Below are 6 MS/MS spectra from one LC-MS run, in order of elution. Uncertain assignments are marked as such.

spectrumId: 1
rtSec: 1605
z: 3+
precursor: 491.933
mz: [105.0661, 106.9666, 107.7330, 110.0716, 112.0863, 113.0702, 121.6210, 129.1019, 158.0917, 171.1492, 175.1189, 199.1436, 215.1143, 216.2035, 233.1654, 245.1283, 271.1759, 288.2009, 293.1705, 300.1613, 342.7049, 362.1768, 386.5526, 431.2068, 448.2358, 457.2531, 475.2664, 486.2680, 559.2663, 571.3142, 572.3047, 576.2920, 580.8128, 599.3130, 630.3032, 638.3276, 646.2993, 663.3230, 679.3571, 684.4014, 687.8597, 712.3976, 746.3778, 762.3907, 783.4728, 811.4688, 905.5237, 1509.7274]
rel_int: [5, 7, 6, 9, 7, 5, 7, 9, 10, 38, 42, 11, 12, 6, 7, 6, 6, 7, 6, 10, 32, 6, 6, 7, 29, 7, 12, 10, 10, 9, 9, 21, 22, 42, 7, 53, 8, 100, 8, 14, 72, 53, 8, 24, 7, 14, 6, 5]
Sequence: VVDREIVSQC[+57.0215]IR
Est. probability: 0.99
Other possibilities: none
PTMs: carbamidomethylation on C10 | Bond coverage: 10 of 11 | Species: Aspergillus brasiliensis | Order taken from the database: R4-E5
Fragment ions: 663.3230 y5, 687.8597 y11^2+, 712.3976 b6, 638.3276 y10^2+, 175.1189 y1, 599.3130 b5, 171.1492 a2, 448.2358 y3, 762.3907 y6, 580.8128 y9^2+, 576.2920 y4, 684.4014 a6, 811.4688 b7, 199.1436 b2, 559.2663 y4-NH3, 300.1613 b5^2+, 158.0917 y1-NH3, 572.3047 y9-NH3^2+, 646.2993 y5-NH3, 431.2068 y3-NH3, 112.0863 R-NH3 immonium, 783.4728 a7, 288.2009 y2, 271.1759 y2-NH3

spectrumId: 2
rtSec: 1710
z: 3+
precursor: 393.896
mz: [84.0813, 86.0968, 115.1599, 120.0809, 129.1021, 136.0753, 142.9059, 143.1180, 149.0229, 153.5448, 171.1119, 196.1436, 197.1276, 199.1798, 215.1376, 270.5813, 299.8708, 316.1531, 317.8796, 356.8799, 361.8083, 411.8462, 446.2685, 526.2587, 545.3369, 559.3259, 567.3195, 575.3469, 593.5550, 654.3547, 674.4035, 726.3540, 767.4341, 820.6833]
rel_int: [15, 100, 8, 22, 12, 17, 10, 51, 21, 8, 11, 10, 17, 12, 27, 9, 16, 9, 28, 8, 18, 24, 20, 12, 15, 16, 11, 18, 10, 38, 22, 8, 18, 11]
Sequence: AVELLSTYRK
Est. probability: 0.90
Other possibilities: none
PTMs: none | Bond coverage: 4 of 9 | Species: Aspergillus brasiliensis | Order taken from the database: A1-V2, E3-L4, T7-K10
Fragment ions: 86.0968 L/I immonium, 143.1180 a2, 654.3547 y5, 767.4341 y6, 136.0753 Y immonium, 84.0813 K-NH3 immonium, 129.1021 y1-H2O, 171.1119 b2, 567.3195 y4

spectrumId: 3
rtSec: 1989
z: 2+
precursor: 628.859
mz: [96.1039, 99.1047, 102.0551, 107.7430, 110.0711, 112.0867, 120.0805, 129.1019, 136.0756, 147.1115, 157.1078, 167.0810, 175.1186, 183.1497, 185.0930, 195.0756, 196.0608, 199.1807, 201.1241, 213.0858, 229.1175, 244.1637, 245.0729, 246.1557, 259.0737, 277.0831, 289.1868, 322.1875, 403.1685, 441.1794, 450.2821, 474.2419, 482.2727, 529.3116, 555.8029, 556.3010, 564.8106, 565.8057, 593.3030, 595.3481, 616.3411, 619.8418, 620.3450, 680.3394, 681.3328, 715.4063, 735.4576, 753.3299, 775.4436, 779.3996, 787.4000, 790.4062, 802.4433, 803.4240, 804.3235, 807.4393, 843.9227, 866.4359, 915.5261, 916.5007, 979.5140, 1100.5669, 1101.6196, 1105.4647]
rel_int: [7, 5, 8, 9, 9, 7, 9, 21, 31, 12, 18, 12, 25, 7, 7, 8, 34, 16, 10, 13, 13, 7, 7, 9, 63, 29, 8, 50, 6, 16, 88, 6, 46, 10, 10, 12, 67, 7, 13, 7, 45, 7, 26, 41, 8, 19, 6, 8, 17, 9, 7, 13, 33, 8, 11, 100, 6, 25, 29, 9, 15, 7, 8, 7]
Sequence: RPLDLPDFRK
Est. probability: 0.90
Other possibilities: none
PTMs: none | Bond coverage: 4 of 9 | Species: Aspergillus brasiliensis | Order taken from the database: R1-D4, P6-D7, F8-R9
Fragment ions: 807.4393 b7, 450.2821 y3, 482.2727 b4, 620.3450 parent-NH3^2+, 129.1019 y1-H2O, 775.4436 y6, 790.4062 b7-NH3, 556.3010 b9^2+ 13C, 147.1115 y1, 555.8029 b9^2+, 120.0805 F immonium, 112.0867 R-NH3 immonium, 619.8418 parent-H2O^2+, 595.3481 b5

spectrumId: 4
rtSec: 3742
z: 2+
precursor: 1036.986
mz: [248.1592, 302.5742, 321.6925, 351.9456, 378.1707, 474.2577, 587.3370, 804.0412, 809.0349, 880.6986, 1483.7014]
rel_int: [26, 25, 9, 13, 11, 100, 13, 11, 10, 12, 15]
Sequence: SGDTQTAADLEYYAIPETK
Est. probability: 0.60
Other possibilities: something else [0.40]
Fragment ions: 474.2577 y4, 248.1592 y2, 587.3370 y5

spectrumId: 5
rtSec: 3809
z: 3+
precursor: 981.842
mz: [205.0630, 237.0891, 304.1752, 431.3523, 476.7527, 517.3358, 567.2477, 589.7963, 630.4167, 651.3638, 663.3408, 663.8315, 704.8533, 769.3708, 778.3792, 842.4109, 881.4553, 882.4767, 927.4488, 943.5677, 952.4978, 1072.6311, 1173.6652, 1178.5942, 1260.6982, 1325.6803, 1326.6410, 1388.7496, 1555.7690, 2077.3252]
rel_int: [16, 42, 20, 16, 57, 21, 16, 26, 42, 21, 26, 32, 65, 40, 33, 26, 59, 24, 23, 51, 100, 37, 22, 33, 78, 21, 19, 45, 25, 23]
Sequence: FRPIHTEAPEFTEQSTEAEILVTGIK
Est. probability: 0.99
Other possibilities: none
PTMs: none | Bond coverage: 13 of 25 | Species: Aspergillus brasiliensis | Order taken from the database: F1-R2, P3-H5, T6-E7, P9-E10, T12-E13, A18-I20, V22-K26
Fragment ions: 952.4978 b8, 1260.6982 y12, 704.8533 b12-H2O^2+, 881.4553 b7, 476.7527 b8^2+, 943.5677 y9, 1388.7496 y13, 630.4167 y6, 769.3708 b13-H2O^2+, 1072.6311 y10, 778.3792 b13^2+, 1178.5942 b10, 842.4109 b14^2+, 589.7963 b10^2+, 663.3408 b11^2+, 1555.7690 b13, 927.4488 b16-H2O^2+, 1173.6652 y11, 517.3358 y5, 651.3638 b5, 1325.6803 b11, 304.1752 b2

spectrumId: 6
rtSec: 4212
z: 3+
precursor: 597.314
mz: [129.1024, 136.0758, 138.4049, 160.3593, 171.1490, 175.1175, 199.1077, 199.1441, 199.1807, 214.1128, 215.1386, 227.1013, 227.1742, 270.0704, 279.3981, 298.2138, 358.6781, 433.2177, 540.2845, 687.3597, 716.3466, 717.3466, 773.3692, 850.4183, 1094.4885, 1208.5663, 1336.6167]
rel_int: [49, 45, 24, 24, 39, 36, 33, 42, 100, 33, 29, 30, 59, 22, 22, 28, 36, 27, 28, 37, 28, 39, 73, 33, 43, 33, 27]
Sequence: VVVVTGFSEVGPWGNSR
Est. probability: 0.90
Other possibilities: none
PTMs: none | Bond coverage: 6 of 16 | Species: Aspergillus brasiliensis | Order taken from the database: V4-V10, P12-W13, G14-S16
Fragment ions: 773.3692 y7, 199.1441 b2, 171.1490 a2, 358.6781 y6^2+, 175.1175 y1, 298.2138 b3, 716.3466 y6, 433.2177 y4
Probable second peptide in the scan: ILEPELDEYFLHDR (3+), giving 227.1742 b2, 687.3597 y5, 850.4183 y6, 1094.4885 y8, 1336.6167 y10

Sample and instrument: The sample material stems from Aspergillus brasiliensis CBS 101740. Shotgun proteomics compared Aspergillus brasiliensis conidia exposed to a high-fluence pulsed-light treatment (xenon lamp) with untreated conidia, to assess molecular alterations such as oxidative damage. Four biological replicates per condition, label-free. The sample: strain: CBS 101740; material: conidia; treatment: untreated control; dose: 0 J/cm2. The proteins had been digested by trypsin. Acquisition was done on Q Exactive HF.